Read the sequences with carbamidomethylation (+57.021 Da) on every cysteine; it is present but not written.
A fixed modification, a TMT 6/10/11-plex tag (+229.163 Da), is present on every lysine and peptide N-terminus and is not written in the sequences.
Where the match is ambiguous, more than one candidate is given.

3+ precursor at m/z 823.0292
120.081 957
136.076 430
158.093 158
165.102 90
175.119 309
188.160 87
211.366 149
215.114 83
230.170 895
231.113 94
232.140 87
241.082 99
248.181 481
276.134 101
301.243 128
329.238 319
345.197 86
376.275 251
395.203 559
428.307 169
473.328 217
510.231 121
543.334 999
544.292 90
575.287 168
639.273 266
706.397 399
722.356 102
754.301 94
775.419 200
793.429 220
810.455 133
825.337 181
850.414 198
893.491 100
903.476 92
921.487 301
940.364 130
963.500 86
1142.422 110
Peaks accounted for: y1 +R = 175.119; y2 +G = 232.140; y3 +Y = 395.203; y4 +D = 510.231; y5 +E = 639.273; y6 +D = 754.301; y7 +A = 825.337; y8 +D = 940.364; y10 +SD = 1142.422; b1 +V = 329.238; b2 +V = 428.307; b3 +D = 543.334; b4 +Y = 706.397; b5 +S = 793.429; b6 +Q = 921.487; y1-17 = 158.093; y2-17 = 215.114; b5-18 = 775.419; b6-18 = 903.476; a1 = 301.243; a6 = 893.491; QF internal = 276.134; immonium F = 120.081; immonium Y = 136.076; cleaved tag = 230.170
Leading candidate: VVDYSQFQESDDADEDYGR
Conf.: secure
Mods: only the fixed ones; Molecular formula: C102[13C]4H152N25[15N]O42; Monoisotopic mass: 2466.0662 Da; Matched intensity: 76%; Protein match: Nuclear ubiquitous casein and cyclin-dependent kinase substrate 1 (Nucks1, Q80XU3); Protein positions: 10-28; Species: Mus musculus; Order not fixed by the main ion series: F7-E9, S10-D11

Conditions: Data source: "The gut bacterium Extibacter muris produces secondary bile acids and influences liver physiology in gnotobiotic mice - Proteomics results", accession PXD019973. The sample was sourced from Mus musculus. Liver lysed in urea/CHAPS buffer, desalted, TMT-10-plex labelled; nano-UPLC (C18, 150 min gradient) on Q Exactive HF; search against mouse UniProt in ProteomeDiscoverer 2.2. Recorded for this sample: material: liver. Enzyme: trypsin. Recorded on Q Exactive HF.